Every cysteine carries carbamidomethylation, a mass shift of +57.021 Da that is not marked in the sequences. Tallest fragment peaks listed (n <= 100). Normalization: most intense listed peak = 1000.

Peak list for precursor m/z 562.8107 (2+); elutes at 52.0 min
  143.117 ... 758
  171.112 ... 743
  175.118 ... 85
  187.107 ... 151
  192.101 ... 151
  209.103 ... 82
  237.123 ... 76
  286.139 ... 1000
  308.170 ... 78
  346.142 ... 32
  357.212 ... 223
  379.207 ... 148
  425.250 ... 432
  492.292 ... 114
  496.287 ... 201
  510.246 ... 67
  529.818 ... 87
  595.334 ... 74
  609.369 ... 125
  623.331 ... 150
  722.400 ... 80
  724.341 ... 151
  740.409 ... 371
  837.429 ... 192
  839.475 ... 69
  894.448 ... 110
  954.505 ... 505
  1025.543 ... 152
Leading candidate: VADVMIAHGIV
Estimated confidence: 99%
Mods: none
Monoisotopic mass: 1123.6060 Da
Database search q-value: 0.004
Assigned peaks:
y4 425.25
y5 +A 496.29
y6 +I 609.37
y7 +M 740.41
y8 +V 839.48
y9 +D 954.51
y10 +A 1025.54
b2 +VA 171.11
b3 +D 286.14
b8 837.43
b9 +G 894.45
a2 143.12
internal AH 209.10
internal HGI 308.17
internal DVM 346.14
internal IAHG 379.21

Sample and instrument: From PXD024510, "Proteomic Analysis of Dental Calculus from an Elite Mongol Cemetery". Digestion: trypsin. Recorded on Q Exactive.